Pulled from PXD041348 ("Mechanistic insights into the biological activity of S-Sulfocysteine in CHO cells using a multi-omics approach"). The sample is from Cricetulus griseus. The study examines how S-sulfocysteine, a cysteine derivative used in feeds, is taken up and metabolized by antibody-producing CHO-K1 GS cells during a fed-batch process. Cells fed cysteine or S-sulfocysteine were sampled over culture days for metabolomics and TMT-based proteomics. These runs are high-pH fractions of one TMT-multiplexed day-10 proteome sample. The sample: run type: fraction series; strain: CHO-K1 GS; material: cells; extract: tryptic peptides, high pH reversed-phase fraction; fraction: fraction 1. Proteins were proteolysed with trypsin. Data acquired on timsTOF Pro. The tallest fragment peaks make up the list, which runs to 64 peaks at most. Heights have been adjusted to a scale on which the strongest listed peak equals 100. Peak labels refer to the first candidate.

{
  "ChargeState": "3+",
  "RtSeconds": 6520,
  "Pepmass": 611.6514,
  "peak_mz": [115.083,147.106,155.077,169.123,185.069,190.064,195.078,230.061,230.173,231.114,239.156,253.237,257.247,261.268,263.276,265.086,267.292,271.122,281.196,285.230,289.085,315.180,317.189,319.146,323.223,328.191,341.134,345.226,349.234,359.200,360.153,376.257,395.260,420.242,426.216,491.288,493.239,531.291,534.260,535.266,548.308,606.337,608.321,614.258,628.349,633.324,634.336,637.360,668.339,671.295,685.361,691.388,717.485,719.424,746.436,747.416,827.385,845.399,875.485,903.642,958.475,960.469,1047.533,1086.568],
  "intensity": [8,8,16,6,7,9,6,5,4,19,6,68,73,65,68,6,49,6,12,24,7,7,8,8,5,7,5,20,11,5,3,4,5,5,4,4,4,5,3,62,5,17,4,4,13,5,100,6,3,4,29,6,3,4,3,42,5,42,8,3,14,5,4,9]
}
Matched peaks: {"345.23": "y3 +GIR", "531.29": "y5 +AD", "628.35": "y6 +P", "685.36": "y7 +G", "845.40": "y8 +C[Carbamidomethyl]", "958.48": "y9 +I", "420.24": "b1 +[TMTpro]-D", "535.27": "b2 +D", "634.34": "b3 +V", "747.42": "b4 +I", "875.49": "b5 +Q", "668.34": "y7-NH3", "827.39": "y8-H2O", "606.34": "a3", "719.42": "a4"}
Candidate: [TMTpro]-DDVIQIC[Carbamidomethyl]GPADGIR
Reliability: 99%
Other candidates: none
Monoisotopic mass: 1831.9423 Da | Error: -5.4 ppm | Share of listed intensity explained: 37% | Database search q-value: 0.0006 | Protein: Transcription factor CP2 (Tfcp2, A0A8C2LW24) | Protein positions: 363-376 | Taxon: Cricetulus griseus | Order taken from the database: A10-D11, G12-R14